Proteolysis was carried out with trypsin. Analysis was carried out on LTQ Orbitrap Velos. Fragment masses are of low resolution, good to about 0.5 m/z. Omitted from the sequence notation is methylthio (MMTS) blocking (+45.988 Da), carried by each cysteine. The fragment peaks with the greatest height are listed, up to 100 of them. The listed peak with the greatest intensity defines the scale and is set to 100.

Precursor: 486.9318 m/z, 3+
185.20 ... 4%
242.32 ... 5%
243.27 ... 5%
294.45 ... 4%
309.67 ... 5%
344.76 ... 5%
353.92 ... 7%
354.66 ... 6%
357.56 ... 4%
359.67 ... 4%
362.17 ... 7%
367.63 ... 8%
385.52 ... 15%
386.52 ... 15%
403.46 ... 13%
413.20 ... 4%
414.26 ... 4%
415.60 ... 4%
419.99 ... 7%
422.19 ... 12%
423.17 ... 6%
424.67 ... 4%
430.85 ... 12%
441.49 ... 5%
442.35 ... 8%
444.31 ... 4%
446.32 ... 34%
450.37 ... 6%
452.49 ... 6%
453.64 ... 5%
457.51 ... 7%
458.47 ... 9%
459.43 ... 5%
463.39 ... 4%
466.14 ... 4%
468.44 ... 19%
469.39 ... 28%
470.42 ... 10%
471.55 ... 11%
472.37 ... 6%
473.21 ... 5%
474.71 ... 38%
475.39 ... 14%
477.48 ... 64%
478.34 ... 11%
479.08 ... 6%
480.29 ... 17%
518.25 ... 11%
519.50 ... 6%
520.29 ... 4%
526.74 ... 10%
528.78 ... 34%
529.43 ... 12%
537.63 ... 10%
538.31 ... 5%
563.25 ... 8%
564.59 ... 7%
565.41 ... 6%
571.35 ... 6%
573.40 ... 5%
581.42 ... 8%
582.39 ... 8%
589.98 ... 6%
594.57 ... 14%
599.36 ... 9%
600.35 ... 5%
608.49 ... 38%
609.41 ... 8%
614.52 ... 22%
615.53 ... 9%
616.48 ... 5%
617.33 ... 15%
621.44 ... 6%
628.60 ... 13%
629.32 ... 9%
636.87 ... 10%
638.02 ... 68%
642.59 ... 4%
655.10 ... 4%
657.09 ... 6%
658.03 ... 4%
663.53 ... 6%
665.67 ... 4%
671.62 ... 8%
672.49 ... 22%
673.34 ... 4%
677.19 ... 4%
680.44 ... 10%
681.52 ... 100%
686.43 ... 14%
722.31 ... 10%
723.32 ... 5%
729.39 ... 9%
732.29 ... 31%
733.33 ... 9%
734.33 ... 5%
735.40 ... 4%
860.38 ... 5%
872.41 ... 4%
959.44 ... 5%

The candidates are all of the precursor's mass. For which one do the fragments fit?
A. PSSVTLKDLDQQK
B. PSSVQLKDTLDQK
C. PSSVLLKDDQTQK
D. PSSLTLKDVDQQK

Candidate D: PSSLTLKDVDQQK. Series b and y, matched ions: 12 for A, 8 for B, 9 for C and 18 for D.

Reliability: high
Labelled peaks:
185.20,b2
403.46,y3
430.85,y7++
471.55,b9++
518.25,y4
528.78,b10++
594.57,y10++
599.36,b6
617.33,y5
638.02,y11++
672.49,y12-H2O++
681.52,y12++
732.29,y6
733.33,y6 13C
860.38,y7